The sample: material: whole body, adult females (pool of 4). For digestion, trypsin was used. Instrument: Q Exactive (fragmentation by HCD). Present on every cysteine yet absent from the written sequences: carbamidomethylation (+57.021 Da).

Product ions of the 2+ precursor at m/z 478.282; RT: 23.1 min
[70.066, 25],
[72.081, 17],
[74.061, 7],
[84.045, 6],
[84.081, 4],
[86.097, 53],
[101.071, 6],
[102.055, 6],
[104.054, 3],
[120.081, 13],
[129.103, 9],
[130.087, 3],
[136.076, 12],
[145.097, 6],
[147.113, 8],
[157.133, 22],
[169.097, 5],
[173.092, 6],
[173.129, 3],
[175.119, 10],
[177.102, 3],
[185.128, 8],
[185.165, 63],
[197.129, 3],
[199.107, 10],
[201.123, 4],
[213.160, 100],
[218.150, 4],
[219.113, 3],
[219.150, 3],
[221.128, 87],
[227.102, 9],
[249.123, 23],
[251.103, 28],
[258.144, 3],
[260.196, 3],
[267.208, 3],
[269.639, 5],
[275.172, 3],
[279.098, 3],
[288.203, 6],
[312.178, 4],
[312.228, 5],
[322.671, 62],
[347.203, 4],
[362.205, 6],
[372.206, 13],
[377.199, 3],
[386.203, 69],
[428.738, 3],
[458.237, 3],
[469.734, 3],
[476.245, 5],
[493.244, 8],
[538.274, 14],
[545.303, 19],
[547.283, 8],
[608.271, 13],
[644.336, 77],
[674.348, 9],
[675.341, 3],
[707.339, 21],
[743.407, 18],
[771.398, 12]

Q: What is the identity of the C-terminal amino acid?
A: Residue: arginine (R).

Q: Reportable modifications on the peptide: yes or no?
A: No, nothing to report.

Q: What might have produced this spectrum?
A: IVVPAEATR [99%]

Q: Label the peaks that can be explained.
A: 175.12 y1+, 347.20 y3+, 476.25 y4+, 547.28 y5+, 644.34 y6+, 322.67 y6++, 743.41 y7+, 372.21 y7++, 213.16 b2+, 312.23 b3+, 458.24 y4-H2O+, 185.17 a2+, 145.10 internal-AT-CO, 169.10 internal-PA, 173.09 internal-AT, 197.13 internal-VP, 70.07 P immonium, 72.08 V immonium, 74.06 T immonium, 84.05 E-H2O immonium, 86.10 L/I immonium, 102.06 E immonium
Probable second peptide in the scan: TFVDMSQK (2+), giving 147.11 y1+, 249.12 b2+, 275.17 y2+, 362.21 y3+, 493.24 y4+, 608.27 y5+, 707.34 y6+